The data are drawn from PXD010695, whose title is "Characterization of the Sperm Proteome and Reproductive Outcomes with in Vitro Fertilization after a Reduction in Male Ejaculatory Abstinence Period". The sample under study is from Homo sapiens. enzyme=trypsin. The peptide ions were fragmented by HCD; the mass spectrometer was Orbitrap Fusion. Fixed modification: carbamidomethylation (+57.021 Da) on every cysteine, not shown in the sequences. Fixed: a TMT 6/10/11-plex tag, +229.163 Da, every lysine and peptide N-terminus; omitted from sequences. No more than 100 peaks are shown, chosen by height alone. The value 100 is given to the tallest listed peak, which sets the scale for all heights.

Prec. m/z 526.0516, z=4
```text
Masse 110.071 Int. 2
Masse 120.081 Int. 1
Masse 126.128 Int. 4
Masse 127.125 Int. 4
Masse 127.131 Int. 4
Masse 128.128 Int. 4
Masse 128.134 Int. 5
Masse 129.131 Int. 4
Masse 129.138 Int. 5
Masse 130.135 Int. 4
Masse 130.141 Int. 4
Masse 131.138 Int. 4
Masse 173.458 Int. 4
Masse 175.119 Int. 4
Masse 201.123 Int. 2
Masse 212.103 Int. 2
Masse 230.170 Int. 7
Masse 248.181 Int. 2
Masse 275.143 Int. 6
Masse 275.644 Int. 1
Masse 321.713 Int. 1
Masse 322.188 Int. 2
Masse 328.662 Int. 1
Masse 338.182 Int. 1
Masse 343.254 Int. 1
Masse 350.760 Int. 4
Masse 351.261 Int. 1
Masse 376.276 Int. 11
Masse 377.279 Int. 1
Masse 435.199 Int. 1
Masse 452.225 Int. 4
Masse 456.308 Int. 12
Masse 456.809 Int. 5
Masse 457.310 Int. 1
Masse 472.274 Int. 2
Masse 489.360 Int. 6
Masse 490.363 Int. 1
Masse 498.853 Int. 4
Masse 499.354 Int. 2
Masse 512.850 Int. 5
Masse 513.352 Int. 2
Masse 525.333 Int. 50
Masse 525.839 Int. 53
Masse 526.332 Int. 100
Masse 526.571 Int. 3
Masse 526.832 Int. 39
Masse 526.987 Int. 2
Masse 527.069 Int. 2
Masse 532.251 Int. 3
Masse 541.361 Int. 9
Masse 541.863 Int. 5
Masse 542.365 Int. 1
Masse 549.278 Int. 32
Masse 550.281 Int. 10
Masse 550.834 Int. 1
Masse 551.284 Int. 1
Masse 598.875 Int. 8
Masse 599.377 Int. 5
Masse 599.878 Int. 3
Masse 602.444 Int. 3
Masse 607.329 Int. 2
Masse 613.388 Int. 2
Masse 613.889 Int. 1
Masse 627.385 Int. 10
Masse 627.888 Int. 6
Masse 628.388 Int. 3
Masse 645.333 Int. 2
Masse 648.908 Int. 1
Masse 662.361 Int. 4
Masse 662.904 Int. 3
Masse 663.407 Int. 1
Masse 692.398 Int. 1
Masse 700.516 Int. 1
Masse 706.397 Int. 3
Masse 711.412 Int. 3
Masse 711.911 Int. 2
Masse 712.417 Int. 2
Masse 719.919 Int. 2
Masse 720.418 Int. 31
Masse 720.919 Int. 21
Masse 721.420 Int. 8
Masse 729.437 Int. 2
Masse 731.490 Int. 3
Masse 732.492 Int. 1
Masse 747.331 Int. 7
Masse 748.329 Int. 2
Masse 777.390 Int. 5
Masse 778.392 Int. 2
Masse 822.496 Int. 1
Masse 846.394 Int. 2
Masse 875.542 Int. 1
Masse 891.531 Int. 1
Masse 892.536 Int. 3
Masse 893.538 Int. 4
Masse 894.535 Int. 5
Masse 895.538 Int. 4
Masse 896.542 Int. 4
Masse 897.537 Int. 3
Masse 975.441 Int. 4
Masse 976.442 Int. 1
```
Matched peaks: 126.13 tag reporter | 127.13 tag reporter | 127.13 tag reporter | 128.13 tag reporter | 128.13 tag reporter | 129.13 tag reporter | 129.14 tag reporter | 130.14 tag reporter | 130.14 tag reporter | 131.14 tag reporter | 175.12 y1 | 212.10 internal-PN | 230.17 intact tag | 275.14 y4++ | 275.64 y4++ isotope | 338.18 y2 | 343.25 b1 | 350.76 b2++ | 351.26 b2++ isotope | 435.20 y3-NH3 | 452.23 y3 | 456.31 b4++ | 456.81 b4++ isotope | 457.31 b4++ 2nd isotope | 512.85 b5++ | 513.35 b5++ isotope | 532.25 y4-NH3 | 541.36 b6++ | 541.86 b6++ isotope | 542.37 b6++ 2nd isotope | 549.28 y4 | 550.28 y4 isotope | 551.28 y4 2nd isotope | 598.88 b7++ | 599.38 b7++ isotope | 599.88 b7++ 2nd isotope | 627.39 b8++ | 627.89 b8++ isotope | 628.39 b8++ 2nd isotope | 645.33 y5-NH3 | 662.36 y5 | 662.90 b9++ | 663.41 b9++ isotope | 700.52 b2 | 711.41 b10-H2O++ | 711.91 b10-H2O++ isotope | 712.42 b10-H2O++ 2nd isotope | 720.42 b10++ | 720.92 b10++ isotope | 721.42 b10++ 2nd isotope | 777.39 y6 | 778.39 y6 isotope
Best candidate: LKPNLGN(+0.98)GADLPNYR
Reliability: 99%
Molecular formula: C88[13C]8H155N23[15N]2O27
Error: +1.9 ppm
Intensity explained: 44%
Backbone bonds with an ion: 13 of 14
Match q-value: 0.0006
Protein match: Nuclear migration protein nudC (NUDC, Q9Y266)
Protein's organism: Homo sapiens
Precursor neutral mass: 2100.177 Da
Residues whose order the peaks leave open: P3-N4